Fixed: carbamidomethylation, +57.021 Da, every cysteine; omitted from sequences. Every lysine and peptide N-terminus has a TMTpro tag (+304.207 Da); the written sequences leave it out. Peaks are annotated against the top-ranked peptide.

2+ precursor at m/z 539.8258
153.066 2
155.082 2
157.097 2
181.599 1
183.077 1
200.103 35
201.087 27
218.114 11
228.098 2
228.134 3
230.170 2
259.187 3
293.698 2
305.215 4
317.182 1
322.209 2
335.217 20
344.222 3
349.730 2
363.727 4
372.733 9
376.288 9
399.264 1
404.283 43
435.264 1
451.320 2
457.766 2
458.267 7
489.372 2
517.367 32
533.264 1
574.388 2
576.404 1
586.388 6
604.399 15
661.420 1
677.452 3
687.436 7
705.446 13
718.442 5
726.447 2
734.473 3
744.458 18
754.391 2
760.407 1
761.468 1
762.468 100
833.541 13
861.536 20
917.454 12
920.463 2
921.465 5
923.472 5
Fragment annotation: 218.114 y2, 317.182 y3, 404.283 b1, 517.367 b2, 604.399 b3, 705.446 b4, 762.468 b5, 861.536 b6, 200.103 y2-H2O, 201.087 y2-NH3, 586.388 b3-H2O, 687.436 b4-H2O, 744.458 b5-H2O, 376.288 a1, 489.372 a2, 576.404 a3, 677.452 a4, 734.473 a5, 833.541 a6, 157.097 int GV, 228.134 int VQ, 305.215 intact tag
Candidates: {"VISTGVQA": "very strong, 99%"}
PTMs: only the fixed ones | Formula: C41[13C]7H84N10[15N]2O15 | Precursor mass error: +1.5 ppm | Cleavages seen: 6 of 7

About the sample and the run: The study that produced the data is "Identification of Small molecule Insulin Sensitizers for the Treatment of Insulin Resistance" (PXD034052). Species sampled: Mus musculus. Experimental condition: multiplex: pooled TMTpro-16plex channels of mixed experimental conditions. Enzyme used for proteolysis: trypsin. The instrument was Orbitrap Eclipse, and the fragmentation method was HCD.